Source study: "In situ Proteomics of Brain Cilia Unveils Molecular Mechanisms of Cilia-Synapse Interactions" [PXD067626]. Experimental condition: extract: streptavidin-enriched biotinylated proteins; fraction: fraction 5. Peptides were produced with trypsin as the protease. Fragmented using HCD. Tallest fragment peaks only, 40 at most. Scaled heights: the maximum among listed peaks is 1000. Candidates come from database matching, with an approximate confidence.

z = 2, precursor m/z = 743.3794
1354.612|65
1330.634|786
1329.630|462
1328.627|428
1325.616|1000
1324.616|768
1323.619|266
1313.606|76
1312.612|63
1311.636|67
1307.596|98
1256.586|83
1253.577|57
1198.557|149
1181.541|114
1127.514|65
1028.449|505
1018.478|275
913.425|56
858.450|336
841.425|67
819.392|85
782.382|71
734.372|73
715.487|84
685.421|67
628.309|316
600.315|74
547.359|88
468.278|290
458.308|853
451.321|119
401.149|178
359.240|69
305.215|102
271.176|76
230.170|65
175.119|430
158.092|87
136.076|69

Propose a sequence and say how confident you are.
- (+304.21)-YC(+57.02)PGMDVALR (0.99)

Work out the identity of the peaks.
136.076 is Y immonium | 158.092 is y1-NH3+ | 175.119 is y1+ | 271.176 is y2-NH3+ | 305.215 is whole tag | 359.240 is y3+ | 401.149 is int PGMD | 458.308 is y4+ | 468.278 is b1+ | 600.315 is a2+ | 628.309 is b2+ | 734.372 is parent-H2O++ | 782.382 is b4+ | 841.425 is y8-NH3+ | 858.450 is y8+ | 913.425 is b5+ | 1018.478 is y9+ | 1028.449 is b6+ | 1127.514 is b7+ | 1198.557 is b8+ | 1311.636 is b9+

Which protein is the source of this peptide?
Sodium/potassium-transporting ATPase subunit alpha-3 (Atp1a3, Q6PIC6), residues 960 to 969.